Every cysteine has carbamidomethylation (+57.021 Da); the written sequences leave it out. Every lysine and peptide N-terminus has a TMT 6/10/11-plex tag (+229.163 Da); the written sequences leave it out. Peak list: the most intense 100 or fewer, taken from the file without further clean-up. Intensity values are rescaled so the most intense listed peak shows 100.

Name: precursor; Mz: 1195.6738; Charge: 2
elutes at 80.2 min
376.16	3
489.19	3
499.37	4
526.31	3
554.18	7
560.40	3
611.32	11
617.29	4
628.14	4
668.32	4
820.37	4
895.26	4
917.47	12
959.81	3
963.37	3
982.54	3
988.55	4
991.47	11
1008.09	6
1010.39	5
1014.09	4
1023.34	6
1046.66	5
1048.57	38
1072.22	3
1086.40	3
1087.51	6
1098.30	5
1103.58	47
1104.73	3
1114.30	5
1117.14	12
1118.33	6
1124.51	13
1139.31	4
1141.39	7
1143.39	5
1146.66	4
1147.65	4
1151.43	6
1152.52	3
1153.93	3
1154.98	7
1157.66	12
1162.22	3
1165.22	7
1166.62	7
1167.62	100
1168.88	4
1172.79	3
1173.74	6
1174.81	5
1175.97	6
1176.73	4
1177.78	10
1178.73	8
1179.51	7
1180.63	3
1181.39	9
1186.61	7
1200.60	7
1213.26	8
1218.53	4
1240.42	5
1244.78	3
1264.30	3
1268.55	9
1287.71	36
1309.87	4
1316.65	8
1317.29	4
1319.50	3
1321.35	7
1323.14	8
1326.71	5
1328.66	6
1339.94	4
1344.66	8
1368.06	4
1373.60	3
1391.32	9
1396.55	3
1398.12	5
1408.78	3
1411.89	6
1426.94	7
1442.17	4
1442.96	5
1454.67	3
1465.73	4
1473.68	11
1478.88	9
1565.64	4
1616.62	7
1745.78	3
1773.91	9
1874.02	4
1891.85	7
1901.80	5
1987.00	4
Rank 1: LRPQTYDLQESNVQLK
Confidence: very high
Formula: C100[13C]8H178N26[15N]2O32; Monoisotopic mass: 2389.3371 Da; Bond coverage: 8 of 15; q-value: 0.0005; Neutral mass: 2389.333 Da; Order not shown by the fragments: L1-R2, P3-Y6, L8-Q9, S11-V13
Explained peaks: 376.16 [y1 +K] | 489.19 [y2 +L] | 617.29 [y3 +Q] | 917.47 [y6 +SNV] | 1046.66 [y7 +E] | 1287.71 [y9 +LQ] | 1891.85 [y14] | 499.37 [b2 +LR] | 988.55 [b6] | 1103.58 [b7 +D] | 1344.66 [b9 +LQ] | 1473.68 [b10 +E] | 1773.91 [b13 +SNV] | 1157.66 [y8-NH3] | 1326.71 [b9-H2O] | 1316.65 [a9] | 1987.00 [a15] | 1186.61 [prec-H2O^2] | 1104.73 [b7 isotope]

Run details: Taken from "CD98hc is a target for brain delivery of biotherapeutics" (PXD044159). Sample from Homo sapiens. Proteins were proteolysed with trypsin. Note that the data were acquired on Orbitrap Fusion with CID fragmentation. Fragment tolerance: 0.5 m/z.